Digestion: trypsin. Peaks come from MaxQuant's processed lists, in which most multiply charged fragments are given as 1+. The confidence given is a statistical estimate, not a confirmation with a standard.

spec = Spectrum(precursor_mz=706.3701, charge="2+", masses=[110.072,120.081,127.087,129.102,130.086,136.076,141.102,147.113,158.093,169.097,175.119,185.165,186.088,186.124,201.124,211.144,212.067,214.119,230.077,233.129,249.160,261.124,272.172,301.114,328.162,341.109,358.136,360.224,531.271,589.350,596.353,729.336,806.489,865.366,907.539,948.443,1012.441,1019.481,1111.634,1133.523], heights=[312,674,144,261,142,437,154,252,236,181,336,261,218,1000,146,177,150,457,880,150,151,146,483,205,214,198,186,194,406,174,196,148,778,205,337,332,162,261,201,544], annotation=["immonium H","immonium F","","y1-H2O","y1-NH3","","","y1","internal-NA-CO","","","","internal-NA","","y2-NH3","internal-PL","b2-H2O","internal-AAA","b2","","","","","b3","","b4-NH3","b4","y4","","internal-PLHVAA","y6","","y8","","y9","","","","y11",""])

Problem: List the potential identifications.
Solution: DNAGFTPLHVAAAK (near certain)